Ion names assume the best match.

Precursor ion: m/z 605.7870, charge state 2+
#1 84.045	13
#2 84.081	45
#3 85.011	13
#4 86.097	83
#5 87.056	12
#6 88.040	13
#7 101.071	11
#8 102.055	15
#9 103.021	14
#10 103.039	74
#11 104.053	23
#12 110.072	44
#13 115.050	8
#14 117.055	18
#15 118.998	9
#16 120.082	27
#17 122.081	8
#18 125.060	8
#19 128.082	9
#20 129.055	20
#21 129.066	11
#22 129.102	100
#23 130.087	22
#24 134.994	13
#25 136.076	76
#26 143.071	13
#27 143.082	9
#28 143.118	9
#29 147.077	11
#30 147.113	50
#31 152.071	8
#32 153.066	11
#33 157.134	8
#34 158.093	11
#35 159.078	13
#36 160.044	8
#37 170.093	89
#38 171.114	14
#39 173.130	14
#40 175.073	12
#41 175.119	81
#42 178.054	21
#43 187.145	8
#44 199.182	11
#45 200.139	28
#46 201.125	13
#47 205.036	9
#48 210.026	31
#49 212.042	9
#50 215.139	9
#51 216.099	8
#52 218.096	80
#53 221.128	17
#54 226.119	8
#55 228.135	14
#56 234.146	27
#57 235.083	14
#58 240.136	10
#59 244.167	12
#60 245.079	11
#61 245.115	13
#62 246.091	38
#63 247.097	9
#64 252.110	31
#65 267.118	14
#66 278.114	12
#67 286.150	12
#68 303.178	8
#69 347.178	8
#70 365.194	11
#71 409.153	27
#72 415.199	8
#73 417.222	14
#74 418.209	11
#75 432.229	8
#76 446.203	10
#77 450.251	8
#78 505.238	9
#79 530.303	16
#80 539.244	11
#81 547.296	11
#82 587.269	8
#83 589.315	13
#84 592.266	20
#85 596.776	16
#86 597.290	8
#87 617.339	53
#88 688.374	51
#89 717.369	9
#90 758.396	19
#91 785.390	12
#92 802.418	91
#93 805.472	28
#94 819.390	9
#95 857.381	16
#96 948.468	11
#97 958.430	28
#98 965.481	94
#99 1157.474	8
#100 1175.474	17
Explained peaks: 84.045 -> Q-NH3 immonium, 86.097 -> L/I immonium, 87.056 -> a1, 101.071 -> Q immonium, 104.053 -> M immonium, 136.076 -> Y immonium, 158.093 -> y1-NH3, 175.119 -> y1, 218.096 -> a2, 246.091 -> b2, 286.150 -> y2-NH3, 303.178 -> y2, 409.153 -> b3, 417.222 -> y3, 530.303 -> y4, 596.776 -> prec-H2O²⁺, 617.339 -> y5, 688.374 -> y6, 785.390 -> y7-NH3, 802.418 -> y7, 965.481 -> y8
ID: NMYNASLNQR (confidence 0.99)
Modified residues: none
Molecular formula: C49H79N17O17S
Mass error: +2.8 ppm
Bonds covered: 8 of 9
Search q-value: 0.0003
From protein: Inositolphosphotransferase 1 (IPT1, P38954)
Neutral mass: 1209.559 Da
Order not shown by the fragments: N1-M2

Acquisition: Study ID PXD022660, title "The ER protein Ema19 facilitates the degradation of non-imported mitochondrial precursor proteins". The study covers Chlamydomonas reinhardtii and Saccharomyces cerevisiae. Sample conditions: material: cell lysate; medium: full medium with 2% glucose; extract: GFP-Trap co-immunoprecipitation, on-bead tryptic digest. Cleaved with trypsin. The measurements were made on Q Exactive HF. Peaks come from MaxQuant's processed lists, in which most multiply charged fragments are given as 1+.